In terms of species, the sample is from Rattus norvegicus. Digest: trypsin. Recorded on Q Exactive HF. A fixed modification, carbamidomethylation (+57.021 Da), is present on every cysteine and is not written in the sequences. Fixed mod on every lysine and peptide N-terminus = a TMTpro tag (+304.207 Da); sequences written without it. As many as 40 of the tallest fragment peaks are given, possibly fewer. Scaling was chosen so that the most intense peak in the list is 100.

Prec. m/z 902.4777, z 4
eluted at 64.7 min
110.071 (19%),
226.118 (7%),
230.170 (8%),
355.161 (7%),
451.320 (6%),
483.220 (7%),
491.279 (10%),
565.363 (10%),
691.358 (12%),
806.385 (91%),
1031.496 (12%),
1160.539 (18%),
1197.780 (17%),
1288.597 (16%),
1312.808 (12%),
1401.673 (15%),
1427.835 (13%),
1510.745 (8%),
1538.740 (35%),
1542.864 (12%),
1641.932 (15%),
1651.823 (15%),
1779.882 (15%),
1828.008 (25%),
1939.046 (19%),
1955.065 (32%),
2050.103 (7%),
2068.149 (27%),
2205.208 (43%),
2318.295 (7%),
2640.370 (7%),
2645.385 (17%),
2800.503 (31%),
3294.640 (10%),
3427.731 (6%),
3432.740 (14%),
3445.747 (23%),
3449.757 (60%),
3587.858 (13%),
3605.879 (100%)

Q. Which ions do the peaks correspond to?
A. y(1) +K at 451.320 | y(2) +N at 565.363 | y(5) +KTV at 1197.780 | y(6) +D at 1312.808 | y(7) +D at 1427.835 | y(8) +D at 1542.864 | y(9) +V at 1641.932 | y(10) +W at 1828.008 | b(2) +AD at 491.279 | b(4) +AE at 691.358 | b(5) +D at 806.385 | b(7) +PQ at 1031.496 | b(8) +E at 1160.539 | b(9) +Q at 1288.597 | b(10) +I at 1401.673 | b(11) +H at 1538.740 | b(12) +I at 1651.823 | b(13) +Q at 1779.882 | y(11)-NH3 at 1939.046 | a(11) at 1510.745 | internal-PQ at 226.118 | internal-PQE at 355.161 | internal-PQEQ at 483.220 | imm H at 110.071

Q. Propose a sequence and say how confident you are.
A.
1. ADAEDPQEQIHIQWVDDDKTVNK, 0.99

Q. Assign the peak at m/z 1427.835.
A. m/z 1427.835 = y(7); the last 7 residues (DDKTVNK), charge 1+.